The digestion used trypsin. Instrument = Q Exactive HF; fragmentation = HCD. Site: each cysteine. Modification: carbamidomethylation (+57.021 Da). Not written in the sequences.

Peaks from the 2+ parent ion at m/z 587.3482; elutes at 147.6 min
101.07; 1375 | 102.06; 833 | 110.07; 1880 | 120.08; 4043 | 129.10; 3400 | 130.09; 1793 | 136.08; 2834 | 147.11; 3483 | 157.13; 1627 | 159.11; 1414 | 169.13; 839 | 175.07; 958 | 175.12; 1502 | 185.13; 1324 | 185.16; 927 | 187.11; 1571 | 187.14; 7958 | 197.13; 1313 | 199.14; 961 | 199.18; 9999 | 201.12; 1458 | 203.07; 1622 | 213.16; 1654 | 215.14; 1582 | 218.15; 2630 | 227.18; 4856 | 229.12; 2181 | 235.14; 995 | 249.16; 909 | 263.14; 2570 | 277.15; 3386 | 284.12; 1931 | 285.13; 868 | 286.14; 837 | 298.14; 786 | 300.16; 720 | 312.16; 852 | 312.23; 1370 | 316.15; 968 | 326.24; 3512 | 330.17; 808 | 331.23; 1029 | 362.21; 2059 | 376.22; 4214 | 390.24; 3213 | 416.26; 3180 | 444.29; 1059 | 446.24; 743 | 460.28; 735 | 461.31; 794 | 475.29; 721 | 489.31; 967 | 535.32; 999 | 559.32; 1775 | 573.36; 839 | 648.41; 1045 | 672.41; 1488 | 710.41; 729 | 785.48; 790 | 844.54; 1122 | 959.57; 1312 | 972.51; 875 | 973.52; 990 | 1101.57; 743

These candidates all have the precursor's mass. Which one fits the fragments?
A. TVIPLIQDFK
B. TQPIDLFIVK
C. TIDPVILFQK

Choose C, TIDPVILFQK.

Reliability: very high
Explained peaks: {"147.11": "y1 +K", "535.32": "y4 +LFQ", "648.41": "y5 +I", "844.54": "y7 +PV", "959.57": "y8 +D", "215.14": "b2 +TI", "330.17": "b3 +D", "129.10": "y1-H2O", "130.09": "y1-NH3", "197.13": "b2-H2O", "312.16": "b3-H2O", "187.14": "a2", "326.24": "internal VIL", "101.07": "Imm-Q", "120.08": "Imm-F"}